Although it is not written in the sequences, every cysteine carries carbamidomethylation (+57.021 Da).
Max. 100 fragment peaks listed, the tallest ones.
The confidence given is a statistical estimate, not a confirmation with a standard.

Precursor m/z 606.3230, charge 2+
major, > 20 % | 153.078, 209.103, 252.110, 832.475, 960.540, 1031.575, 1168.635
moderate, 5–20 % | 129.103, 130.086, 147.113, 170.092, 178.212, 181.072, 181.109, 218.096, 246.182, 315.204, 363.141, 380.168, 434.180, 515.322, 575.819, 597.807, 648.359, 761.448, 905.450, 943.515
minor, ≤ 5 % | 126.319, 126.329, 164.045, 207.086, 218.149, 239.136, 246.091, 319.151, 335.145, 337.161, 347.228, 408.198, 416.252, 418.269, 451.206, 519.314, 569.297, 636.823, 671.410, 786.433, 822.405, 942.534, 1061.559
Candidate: [Carbamyl]-HAQAIETATVK [strong, 90%]
PTMs: carbamylation on the N-terminus | Formula: C51H86N16O18 | Monoisotopic mass: 1210.6306 Da | Precursor mass error: +0.7 ppm | Share of listed intensity explained: 54% | Backbone bonds with an ion: 10 of 10 | Source protein: Dihydrolipoyllysine-residue succinyltransferase component of 2-oxoglutarate dehydrogenase complex, mitochondrial (LOC113492358, A0A7E5VBH2) | Observed mass: 1210.631 Da
Marked peaks: 129.103 = y1-H2O, 130.086 = y1-NH3, 147.113 = y1, 153.078 = a1, 181.072 = b1, 246.182 = y2, 252.110 = b2, 347.228 = y3, 363.141 = b3-NH3, 380.168 = b3, 418.269 = y4, 434.180 = b4-NH3, 451.206 = b4, 519.314 = y5, 597.807 = precursor-NH3(2+), 648.359 = y6, 761.448 = y7, 832.475 = y8, 942.534 = y9-H2O, 943.515 = y9-NH3, 960.540 = y9, 1031.575 = y10

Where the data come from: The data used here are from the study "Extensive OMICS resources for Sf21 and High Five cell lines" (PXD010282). The study covers Spodoptera frugiperda and Trichoplusia ni. Sample conditions: strain: High Five; material: cells; extract: tryptic peptides, high pH reversed-phase prefractionated; method: MaxQuant Andromeda peak list, HCD FTMS. Digestion of the proteins employed trypsin. Fragments with a clear isotope pattern were recalculated as singly charged ions.